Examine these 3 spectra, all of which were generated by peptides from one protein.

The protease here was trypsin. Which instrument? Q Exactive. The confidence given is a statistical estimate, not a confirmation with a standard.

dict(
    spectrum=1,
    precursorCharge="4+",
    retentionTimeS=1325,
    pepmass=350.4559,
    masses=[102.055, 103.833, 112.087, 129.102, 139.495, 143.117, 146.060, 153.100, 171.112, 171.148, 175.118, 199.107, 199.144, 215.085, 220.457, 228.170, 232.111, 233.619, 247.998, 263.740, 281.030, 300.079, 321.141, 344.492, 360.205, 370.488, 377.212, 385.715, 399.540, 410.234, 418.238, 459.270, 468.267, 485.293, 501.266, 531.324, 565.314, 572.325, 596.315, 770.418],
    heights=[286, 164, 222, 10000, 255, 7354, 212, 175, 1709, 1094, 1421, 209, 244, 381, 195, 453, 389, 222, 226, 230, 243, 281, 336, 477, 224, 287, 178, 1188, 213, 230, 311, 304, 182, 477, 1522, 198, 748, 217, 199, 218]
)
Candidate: AVVKCKPTSPGRR
P(correct): 0.99
Peak assignments: 175.12 = y1 +R, 485.29 = y4 +PGR, 572.33 = y5 +S, 770.42 = y7 +PT, 385.72 = y7^2, 501.27 = y9^2 +CK, 565.31 = y10^2 +K, 377.21 = y10^3, 410.23 = y11^3 +V, 171.11 = b2 +AV, 468.27 = y4-NH3, 153.10 = b2-H2O, 143.12 = a2, 171.15 = int(VV-CO), 199.11 = int(PT), 199.14 = int(VV), 228.17 = int(VK), 232.11 = int(KC), 360.21 = int(KCK), 459.27 = int(VKCK), 596.32 = int(PTSPGR), 112.09 = R-NH3 immonium

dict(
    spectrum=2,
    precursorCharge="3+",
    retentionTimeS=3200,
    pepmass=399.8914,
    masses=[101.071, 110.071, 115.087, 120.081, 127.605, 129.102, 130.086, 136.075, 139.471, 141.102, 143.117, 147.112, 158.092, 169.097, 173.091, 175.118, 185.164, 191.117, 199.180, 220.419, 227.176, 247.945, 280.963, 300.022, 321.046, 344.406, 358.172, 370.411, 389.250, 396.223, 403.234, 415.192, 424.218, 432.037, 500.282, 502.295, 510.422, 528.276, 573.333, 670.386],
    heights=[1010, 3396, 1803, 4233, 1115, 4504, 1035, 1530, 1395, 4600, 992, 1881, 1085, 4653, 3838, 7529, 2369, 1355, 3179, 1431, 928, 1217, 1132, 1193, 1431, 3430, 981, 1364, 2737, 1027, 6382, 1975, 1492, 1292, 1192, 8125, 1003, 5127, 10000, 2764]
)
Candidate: NKDGIPAVVER
P(correct): 0.99
Peak assignments: 175.12 = y1 +R, 502.30 = y4 +VVE, 573.33 = y5 +A, 670.39 = y6 +P, 358.17 = b3 +NKD, 415.19 = b4 +G, 528.28 = b5 +I, 158.09 = y1-NH3, 500.28 = a5, 141.10 = int(PA-CO), 169.10 = int(PA)

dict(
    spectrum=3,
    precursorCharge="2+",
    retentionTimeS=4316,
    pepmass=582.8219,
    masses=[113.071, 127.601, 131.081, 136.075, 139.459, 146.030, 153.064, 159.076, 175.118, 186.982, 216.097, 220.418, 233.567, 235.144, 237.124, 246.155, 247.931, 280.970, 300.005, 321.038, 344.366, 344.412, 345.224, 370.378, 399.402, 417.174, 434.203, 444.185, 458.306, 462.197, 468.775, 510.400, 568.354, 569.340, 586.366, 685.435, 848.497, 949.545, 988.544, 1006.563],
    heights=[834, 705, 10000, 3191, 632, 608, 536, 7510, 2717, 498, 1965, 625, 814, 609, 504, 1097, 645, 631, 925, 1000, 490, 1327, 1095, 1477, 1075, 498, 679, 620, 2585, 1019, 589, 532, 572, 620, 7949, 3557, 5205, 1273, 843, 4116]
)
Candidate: SAGTYVQIVAR
P(correct): 0.99
Peak assignments: 175.12 = y1 +R, 246.16 = y2 +A, 345.22 = y3 +V, 458.31 = y4 +I, 586.37 = y5 +Q, 685.44 = y6 +V, 848.50 = y7 +Y, 949.55 = y8 +T, 1006.56 = y9 +G, 159.08 = b2 +SA, 216.10 = b3 +G, 569.34 = y5-NH3, 462.20 = b5-H2O, 131.08 = a2, 136.08 = Y immonium

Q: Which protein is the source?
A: Large ribosomal subunit protein uL2 (rplB, P60424, Escherichia coli).

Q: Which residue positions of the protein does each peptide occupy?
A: AVVKCKPTSPGRR (2-14), NKDGIPAVVER (70-80), SAGTYVQIVAR (157-167).

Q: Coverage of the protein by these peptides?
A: 35 of 273 residues, which is 13%.